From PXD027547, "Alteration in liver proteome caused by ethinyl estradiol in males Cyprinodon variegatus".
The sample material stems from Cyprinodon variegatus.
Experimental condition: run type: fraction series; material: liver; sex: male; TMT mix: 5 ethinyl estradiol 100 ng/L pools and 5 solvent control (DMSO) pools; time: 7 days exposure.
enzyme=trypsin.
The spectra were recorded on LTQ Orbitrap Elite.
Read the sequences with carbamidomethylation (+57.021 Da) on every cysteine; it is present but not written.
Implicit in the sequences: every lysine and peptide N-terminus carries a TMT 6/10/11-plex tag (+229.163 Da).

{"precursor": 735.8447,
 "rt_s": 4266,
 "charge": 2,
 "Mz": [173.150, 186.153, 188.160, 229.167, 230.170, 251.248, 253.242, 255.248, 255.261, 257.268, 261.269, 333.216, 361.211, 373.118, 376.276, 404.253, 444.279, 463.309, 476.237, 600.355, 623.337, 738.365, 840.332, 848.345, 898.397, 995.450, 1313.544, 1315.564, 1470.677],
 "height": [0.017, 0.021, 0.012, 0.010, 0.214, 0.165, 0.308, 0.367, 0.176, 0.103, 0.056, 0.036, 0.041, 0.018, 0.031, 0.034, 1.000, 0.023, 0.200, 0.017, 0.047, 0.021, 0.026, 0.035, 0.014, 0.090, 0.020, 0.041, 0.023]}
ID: MDPCDCSK (confidence 99%)
Elemental formula: C53[13C]8H101N13[15N]2O20S3; Error: +2.0 ppm; Backbone bonds with an ion: 7 of 7; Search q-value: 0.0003; Protein: Metallothionein (A0A3Q2FS41); Protein positions: 1-8; Residues the ladder does not order: none
Fragment ions: y1 (376.28); y2 (463.31); y3 (623.34); y4 (738.37); y5 (898.40); y6 (995.45); b1 (361.21); b2 (476.24); b5 (848.35); a1 (333.22); precursor (1470.68); whole tag (230.17)